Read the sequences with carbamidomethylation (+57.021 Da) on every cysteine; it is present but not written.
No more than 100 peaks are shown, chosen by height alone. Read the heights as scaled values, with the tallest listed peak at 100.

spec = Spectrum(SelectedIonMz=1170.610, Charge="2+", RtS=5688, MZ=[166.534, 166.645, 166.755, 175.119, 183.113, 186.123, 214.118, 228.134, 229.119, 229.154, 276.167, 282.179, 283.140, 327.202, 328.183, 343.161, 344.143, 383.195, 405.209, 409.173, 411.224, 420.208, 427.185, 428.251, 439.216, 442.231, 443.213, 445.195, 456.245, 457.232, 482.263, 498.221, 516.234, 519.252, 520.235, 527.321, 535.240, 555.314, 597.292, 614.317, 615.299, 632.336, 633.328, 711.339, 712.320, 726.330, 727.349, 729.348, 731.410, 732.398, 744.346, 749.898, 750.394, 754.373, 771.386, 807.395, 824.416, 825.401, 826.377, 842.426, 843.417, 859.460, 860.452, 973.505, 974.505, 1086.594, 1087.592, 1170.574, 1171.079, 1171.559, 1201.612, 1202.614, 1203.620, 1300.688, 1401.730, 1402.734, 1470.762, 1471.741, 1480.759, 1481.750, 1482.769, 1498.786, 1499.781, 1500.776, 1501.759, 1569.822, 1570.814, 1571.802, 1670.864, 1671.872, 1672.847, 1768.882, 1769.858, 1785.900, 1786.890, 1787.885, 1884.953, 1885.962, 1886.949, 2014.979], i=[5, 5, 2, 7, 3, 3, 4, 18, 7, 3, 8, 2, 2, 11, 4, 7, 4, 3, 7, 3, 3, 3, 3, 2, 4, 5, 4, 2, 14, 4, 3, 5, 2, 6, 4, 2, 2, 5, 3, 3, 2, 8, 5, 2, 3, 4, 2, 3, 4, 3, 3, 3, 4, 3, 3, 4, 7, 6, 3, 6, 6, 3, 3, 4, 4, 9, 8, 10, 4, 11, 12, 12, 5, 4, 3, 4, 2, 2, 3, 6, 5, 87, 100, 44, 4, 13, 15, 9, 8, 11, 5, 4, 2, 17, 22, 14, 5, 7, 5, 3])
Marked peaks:
y1 175.119
y2 276.167
y3 405.209
y4 519.252
y5 632.336
y6 731.410
y7 859.460
y8 973.505
y9 1086.594
y10 1201.612
y11 1300.688
y12 1401.730
y13 1498.786
y13 2+ 749.898
y14 1569.822
y15 1670.864
y16 1785.900
y17 1884.953
b2 228.134
b3 327.202
b4 456.245
b5 555.314
b7 771.386
b8 842.426
b14 1481.750
y13-H2O 1480.759
y16-NH3 1768.882
b4-NH3 439.216
b8-H2O 824.416
b8-NH3 825.401
a4 428.251
a5 527.321
int NV-CO 186.123
int NV 214.118
int VE 229.119
int NVE 343.161
int EVD 344.143
int NVEV 442.231
int VEVD 443.213
int EVDT 445.195
y13 2+ iso1 750.394
y8 iso1 974.505
y9 iso1 1087.592
y10 iso1 1202.614
y10 iso2 1203.620
y12 iso1 1402.734
y13 iso1 1499.781
y13 iso2 1500.776
y14 iso1 1570.814
y15 iso1 1671.872
y16 iso1 1786.890
y16 iso2 1787.885
y17 iso1 1885.962
Rank 1: LNVEVDTAPTVDLNQVLNETR (99%)
Calculated mass: 2339.1969 Da
From protein: Keratin, type I cuticular Ha4 (KRT34, O76011)
Measured neutral mass: 2339.205 Da

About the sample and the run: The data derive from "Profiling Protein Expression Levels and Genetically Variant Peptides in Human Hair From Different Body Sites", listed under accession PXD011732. The biological material was derived from Homo sapiens. Proteolysis: trypsin. Fragmentation: HCD; instrument: Q Exactive.